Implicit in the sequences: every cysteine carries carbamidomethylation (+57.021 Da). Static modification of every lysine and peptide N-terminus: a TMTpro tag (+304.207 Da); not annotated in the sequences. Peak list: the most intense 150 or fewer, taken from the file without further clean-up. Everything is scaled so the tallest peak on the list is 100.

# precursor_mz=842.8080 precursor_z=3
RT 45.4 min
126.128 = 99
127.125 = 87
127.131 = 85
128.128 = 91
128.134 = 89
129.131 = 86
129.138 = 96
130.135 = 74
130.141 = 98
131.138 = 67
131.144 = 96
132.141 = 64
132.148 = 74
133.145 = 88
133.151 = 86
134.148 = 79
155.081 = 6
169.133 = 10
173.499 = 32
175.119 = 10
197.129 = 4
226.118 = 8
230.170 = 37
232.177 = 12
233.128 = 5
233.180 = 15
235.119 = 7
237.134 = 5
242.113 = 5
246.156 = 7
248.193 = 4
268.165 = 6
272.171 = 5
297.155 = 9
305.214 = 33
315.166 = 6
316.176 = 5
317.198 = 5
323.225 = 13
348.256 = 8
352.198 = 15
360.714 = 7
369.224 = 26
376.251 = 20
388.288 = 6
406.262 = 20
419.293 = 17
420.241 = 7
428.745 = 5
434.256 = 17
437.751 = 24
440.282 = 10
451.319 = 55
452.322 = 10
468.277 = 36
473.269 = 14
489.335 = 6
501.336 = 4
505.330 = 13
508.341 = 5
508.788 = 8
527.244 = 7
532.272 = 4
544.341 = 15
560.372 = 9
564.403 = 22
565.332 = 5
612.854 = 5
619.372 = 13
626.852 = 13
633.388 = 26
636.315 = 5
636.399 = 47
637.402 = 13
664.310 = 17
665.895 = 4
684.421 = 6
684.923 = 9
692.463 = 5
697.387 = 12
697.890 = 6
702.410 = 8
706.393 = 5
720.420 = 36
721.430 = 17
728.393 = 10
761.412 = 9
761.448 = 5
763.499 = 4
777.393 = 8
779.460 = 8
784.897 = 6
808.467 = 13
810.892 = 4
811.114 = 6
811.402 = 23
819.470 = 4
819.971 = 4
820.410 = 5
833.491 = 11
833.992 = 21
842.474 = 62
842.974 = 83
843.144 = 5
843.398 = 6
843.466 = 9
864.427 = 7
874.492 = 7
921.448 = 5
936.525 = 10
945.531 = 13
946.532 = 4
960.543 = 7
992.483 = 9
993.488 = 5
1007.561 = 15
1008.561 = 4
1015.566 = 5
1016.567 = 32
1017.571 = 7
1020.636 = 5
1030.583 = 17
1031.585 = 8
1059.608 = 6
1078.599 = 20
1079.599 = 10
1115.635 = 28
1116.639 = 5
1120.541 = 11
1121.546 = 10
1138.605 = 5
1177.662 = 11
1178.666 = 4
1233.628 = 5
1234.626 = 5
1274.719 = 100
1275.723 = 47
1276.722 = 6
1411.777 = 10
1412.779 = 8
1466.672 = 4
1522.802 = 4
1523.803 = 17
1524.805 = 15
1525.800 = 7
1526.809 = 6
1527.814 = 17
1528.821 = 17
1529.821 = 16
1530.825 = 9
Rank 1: TVQSPGAAVHPVAAQSPGVVPPR
Confidence: secure, 99%
Modifications: only the fixed ones | Formula: C106[13C]7H185N31[15N]2O32 | Precursor error: -0.7 ppm | Share of listed intensity explained: 64% | Backbone bonds with an ion: 17 of 22 | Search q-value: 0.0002 | From protein: Armadillo repeat containing, X-linked 2 (Armcx2, A0A8I5ZLU9) | Protein positions: 293-315 | Protein's organism: Rattus norvegicus | Observed mass: 2525.402 Da
Fragment assignments:
- reporter ion, 126.13
- reporter ion, 127.13
- reporter ion, 127.13
- reporter ion, 128.13
- reporter ion, 128.13
- reporter ion, 129.13
- reporter ion, 129.14
- reporter ion, 130.14
- reporter ion, 130.14
- reporter ion, 131.14
- reporter ion, 131.14
- reporter ion, 132.14
- reporter ion, 132.15
- reporter ion, 133.15
- reporter ion, 133.15
- reporter ion, 134.15
- y(1), 175.12
- int PGA, 226.12
- int SPG, 242.11
- int PVA, 268.17
- y(2), 272.17
- int PGAA, 297.16
- intact tag, 305.21
- int VQS, 315.17
- y(3)-NH3, 352.20
- y(3), 369.22
- b(1), 406.26
- b(2), 505.33
- b(10)^2+, 626.85
- b(3), 633.39
- y(14)-H2O^2+, 697.39
- y(14)-H2O^2+ 13C, 697.89
- b(4)-H2O, 702.41
- y(14)^2+, 706.39
- b(4), 720.42
- b(4) 13C, 721.43
- y(8), 808.47
- b(6), 874.49
- y(9), 936.53
- b(7), 945.53
- b(7) 13C, 946.53
- y(10), 1007.56
- y(10) 13C, 1008.56
- b(8), 1016.57
- b(8) 13C, 1017.57
- y(11), 1078.60
- y(11) 13C, 1079.60
- b(9), 1115.64
- b(9) 13C, 1116.64
- y(12), 1177.66
- y(12) 13C, 1178.67
- y(13), 1274.72
- y(13) 13C, 1275.72
- y(13) 13C2, 1276.72
- y(14), 1411.78
- y(14) 13C, 1412.78

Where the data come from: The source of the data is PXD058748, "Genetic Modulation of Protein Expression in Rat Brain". The sample was taken from Rattus norvegicus. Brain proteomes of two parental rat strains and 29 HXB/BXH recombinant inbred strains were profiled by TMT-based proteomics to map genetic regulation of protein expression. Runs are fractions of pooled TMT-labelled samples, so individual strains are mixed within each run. Sample details: material: whole brain. Protein digestion was performed with trypsin. Fragmentation was carried out by HCD, with Orbitrap Fusion as the instrument.